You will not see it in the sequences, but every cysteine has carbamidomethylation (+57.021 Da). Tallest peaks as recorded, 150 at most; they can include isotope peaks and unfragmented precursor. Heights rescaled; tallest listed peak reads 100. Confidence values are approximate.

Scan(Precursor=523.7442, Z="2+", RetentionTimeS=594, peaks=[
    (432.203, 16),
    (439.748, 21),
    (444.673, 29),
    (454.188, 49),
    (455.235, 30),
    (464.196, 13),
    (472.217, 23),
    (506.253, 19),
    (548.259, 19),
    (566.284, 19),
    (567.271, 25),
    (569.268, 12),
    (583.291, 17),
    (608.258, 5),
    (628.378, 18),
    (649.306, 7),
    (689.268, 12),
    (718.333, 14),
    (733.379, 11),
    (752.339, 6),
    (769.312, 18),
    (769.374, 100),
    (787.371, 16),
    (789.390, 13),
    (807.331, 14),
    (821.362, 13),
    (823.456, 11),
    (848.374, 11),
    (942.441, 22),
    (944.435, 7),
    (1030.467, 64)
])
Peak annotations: [(455.235, "y4"), (583.291, "y5 +Q"), (769.374, "y6 +W"), (464.196, "b3 +NYW"), (752.339, "y6-NH3"), (689.268, "b5-NH3")]
ID: NYWQNHGK
Est. probability: 0.90
Alternative assignments: none found
PTMs: none; Calculated monoisotopic mass: 1045.4730 Da; Matched intensity: 27%; Observed mass: 1045.474 Da; Order not shown by the fragments: N1-Y2, N5-K8

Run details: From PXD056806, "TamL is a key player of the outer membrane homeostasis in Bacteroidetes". Taxonomy: Flavobacterium johnsoniae. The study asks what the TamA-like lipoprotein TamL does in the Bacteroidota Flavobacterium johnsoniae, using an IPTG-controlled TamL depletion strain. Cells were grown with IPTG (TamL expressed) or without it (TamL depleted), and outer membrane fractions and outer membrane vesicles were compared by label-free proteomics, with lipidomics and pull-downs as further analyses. Sample details: medium: CYE medium. The sample was digested using trypsin. Spectra from timsTOF Pro.